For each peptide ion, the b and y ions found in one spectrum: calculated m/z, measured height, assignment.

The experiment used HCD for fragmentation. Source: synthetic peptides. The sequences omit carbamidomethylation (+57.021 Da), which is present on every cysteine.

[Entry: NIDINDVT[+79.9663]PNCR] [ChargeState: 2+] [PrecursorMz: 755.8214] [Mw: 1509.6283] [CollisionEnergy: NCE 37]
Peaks
(175.119, 11) y1+
(228.134, 47) b2+
(335.150, 4) y2+
(343.161, 40) b3+
(449.193, 4) y3+
(546.245, 100) y4+
(826.328, 5) y6+
$$$$

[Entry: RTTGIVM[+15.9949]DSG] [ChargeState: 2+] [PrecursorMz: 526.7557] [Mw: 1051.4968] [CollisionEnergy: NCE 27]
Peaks
(163.071, 19) y2+
(258.156, 4) b2+
(278.098, 17) y3+
(314.692, 10) b6++
(359.204, 4) b3+
(388.210, 29) b7++
(416.225, 4) b4+
(425.134, 22) y4+
(445.724, 15) b8++
(489.240, 26) b9++
(524.202, 13) y5+
(529.309, 68) b5+
(628.378, 100) b6+
(775.413, 43) b7+
(890.440, 22) b8+
$$$$

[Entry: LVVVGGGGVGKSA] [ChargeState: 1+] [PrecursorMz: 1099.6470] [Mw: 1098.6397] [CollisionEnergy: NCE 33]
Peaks
(213.160, 100) b2+
(305.182, 26) y3+
(312.228, 96) b3+
(362.203, 47) y4+
(411.297, 15) b4+
(461.272, 9) y5+
(468.318, 11) b5+
(518.293, 26) y6+
(525.340, 6) b6+
(575.315, 25) y7+
(582.361, 7) b7+
(632.336, 37) y8+
(639.382, 47) b8+
(689.358, 84) y9+
(738.451, 19) b9+
(788.426, 49) y10+
(887.495, 31) y11+
(923.567, 6) b11+
(986.563, 6) y12+
(1010.599, 22) b12+
$$$$

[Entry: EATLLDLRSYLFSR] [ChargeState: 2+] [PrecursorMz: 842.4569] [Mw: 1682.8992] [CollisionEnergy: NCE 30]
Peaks
(175.119, 10) y1+
(201.087, 2) b2+
(262.151, 2) y2+
(302.135, 6) b3+
(409.219, 2) y3+
(415.219, 3) b4+
(464.754, 2) y7++
(521.296, 100) y8++
(522.303, 1) y4+
(528.303, 2) b5+
(578.809, 4) y9++
(635.351, 2) y10++
(643.330, 3) b6+
(685.367, 2) y5+
(691.893, 2) y11++
(742.417, 3) y12++
(772.399, 7) y6+
(777.936, 23) y13++
(912.515, 4) b8+
(1041.584, 3) y8+
(1156.611, 2) y9+
(1162.610, 2) b10+
(1275.694, 4) b11+
(1422.763, 3) b12+
(1509.795, 4) b13+
$$$$

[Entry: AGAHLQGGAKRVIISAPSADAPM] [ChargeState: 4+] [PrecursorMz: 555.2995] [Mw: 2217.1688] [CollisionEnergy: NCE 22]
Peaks
(247.111, 91) y2+
(318.148, 4) y3+
(510.967, 1) b16+++
(543.318, 2) b17+++
(572.329, 5) b18+++
(596.008, 3) b19+++
(634.350, 100) b20+++
(658.029, 53) b21+++
(686.912, 2) b14++
(730.428, 1) b15++
(765.947, 11) b16++
(857.989, 2) b18++
(951.021, 16) b20++
$$$$

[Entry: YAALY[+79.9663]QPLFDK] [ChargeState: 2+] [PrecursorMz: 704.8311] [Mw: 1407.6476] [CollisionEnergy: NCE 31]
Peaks
(147.113, 8) y1+
(235.108, 98) b2+
(262.140, 20) y2+
(306.145, 64) b3+
(374.205, 2) y6++
(409.208, 33) y3+
(419.229, 4) b4+
(522.292, 4) y4+
(552.262, 33) y8++
(587.781, 22) y9++
(619.345, 100) y5+
(623.299, 4) y10++
(662.259, 3) b5+
(747.404, 15) y6+
(790.317, 5) b6+
(990.433, 96) y7+
(1000.454, 2) b8+
(1103.517, 46) y8+
(1174.554, 59) y9+
(1245.592, 14) y10+
$$$$